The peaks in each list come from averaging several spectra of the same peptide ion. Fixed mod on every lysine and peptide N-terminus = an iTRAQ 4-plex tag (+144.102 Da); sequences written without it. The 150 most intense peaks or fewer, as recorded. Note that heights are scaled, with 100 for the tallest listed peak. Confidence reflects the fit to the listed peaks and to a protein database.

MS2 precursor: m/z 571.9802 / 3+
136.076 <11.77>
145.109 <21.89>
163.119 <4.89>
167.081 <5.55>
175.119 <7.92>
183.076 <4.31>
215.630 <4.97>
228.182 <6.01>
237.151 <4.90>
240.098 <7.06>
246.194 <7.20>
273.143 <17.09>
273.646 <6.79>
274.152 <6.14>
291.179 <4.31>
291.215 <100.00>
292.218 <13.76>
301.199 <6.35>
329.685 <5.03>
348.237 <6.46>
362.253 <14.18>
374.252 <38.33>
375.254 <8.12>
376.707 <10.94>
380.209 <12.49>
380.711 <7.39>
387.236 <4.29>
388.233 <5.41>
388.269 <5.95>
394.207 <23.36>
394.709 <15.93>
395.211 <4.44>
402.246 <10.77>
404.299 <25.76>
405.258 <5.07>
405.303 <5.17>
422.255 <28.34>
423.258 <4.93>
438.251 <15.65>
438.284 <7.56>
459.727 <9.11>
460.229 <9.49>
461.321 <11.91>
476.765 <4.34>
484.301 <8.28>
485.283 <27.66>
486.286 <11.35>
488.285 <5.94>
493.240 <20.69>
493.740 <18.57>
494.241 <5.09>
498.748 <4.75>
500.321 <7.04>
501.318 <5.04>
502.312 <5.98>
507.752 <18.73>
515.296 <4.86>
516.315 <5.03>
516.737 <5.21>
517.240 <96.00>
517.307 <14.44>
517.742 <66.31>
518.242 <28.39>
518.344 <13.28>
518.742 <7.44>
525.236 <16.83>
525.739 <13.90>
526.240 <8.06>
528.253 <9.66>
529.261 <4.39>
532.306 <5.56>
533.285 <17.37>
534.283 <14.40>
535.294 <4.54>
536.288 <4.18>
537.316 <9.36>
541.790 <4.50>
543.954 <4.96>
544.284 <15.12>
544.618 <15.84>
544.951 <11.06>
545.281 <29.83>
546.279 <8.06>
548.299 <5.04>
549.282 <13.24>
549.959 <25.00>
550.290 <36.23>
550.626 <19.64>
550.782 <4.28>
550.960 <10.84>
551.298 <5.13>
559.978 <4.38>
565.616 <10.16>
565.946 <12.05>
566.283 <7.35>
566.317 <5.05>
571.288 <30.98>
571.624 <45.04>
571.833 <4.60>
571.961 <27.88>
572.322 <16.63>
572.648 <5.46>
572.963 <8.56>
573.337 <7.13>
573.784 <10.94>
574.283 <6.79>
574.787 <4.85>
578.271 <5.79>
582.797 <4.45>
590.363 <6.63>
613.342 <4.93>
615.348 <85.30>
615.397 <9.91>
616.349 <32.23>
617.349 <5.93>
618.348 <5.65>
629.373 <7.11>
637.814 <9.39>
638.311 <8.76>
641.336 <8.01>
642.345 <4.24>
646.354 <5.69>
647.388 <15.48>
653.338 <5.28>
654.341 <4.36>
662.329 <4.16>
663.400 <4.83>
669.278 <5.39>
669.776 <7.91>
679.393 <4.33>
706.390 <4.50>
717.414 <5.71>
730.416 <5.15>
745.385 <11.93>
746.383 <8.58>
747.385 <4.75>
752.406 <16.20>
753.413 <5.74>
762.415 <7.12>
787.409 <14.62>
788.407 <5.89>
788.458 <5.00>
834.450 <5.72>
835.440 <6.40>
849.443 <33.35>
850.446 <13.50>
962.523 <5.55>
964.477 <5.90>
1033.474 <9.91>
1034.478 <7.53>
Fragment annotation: 291.22 y1, 404.30 y2, 518.34 y3, 647.39 y4, 762.42 y5, 849.44 y6, 962.52 y7, 274.15 b1, 387.24 b2, 500.32 b3, 615.35 b4, 752.41 b5, 376.71 b5++, 476.77 b7++, 501.32 y3-NH3, 629.37 y4-H2O, 745.39 y5-NH3, 145.11 tag ion, 292.22 y1 M+1, 405.30 y2 M+1, 616.35 b4 M+1, 617.35 b4 M+2, 746.38 y5-NH3 M+1, 747.39 y5-NH3 M+2, 753.41 b5 M+1, 850.45 y6 M+1
Peptide matches: {"EILDHISDENLK": 0.99}
Modified residues: only the fixed ones | Chemical formula: C69[13C]6H124N18[15N]2O25 | Calculated mass: 1712.9188 Da | Explained intensity: 25% | Cleavages seen: 11 of 11 | Residues whose order the peaks leave open: none

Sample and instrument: Sample organism: Plasmodium falciparum. Dissociation method: HCD.